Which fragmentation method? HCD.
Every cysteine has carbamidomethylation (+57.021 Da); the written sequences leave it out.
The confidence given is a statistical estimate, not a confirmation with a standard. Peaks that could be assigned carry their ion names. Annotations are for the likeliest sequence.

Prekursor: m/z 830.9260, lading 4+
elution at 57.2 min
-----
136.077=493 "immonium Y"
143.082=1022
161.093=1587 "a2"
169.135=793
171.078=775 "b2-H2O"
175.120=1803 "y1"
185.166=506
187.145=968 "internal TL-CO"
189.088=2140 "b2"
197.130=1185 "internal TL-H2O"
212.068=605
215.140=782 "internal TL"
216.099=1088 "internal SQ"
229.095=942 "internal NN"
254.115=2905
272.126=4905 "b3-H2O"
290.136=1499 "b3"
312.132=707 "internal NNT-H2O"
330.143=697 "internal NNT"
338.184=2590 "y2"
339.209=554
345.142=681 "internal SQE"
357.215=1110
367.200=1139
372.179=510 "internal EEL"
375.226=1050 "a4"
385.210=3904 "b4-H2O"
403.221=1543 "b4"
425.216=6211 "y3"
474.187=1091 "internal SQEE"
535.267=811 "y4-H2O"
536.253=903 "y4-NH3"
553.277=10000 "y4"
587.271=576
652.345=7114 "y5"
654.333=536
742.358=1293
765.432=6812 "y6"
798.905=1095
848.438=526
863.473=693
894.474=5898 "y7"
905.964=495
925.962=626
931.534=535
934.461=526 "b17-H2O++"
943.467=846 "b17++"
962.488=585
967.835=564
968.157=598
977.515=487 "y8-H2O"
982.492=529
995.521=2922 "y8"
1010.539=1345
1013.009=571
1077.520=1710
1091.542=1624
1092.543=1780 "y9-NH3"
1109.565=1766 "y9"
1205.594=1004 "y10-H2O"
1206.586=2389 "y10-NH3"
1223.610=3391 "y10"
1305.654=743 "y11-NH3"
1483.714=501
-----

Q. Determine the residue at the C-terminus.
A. Arginine, R.

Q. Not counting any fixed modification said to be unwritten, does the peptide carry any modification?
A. No modifications to list.

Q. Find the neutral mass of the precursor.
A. Taking the proton mass 1.00728 off the m/z and then multiplying by 4 gives 3319.675 Da.

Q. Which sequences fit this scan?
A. TSTLPDTVLSHLFSQEELVNNTELVQSYR, 99%

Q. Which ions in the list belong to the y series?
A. y1, y2, y3, y4, y5, y6, y7, y8, y9 and y10.

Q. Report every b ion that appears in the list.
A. b2, b3, b4 and b17.

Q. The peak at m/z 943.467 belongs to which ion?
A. m/z 943.467 represents b17++, namely the first 17 residues (TSTLPDTVLSHLFSQEE), charge 2+.

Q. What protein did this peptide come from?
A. Protein NDRG4 (NDRG4, Q9ULP0), residues 158 to 186.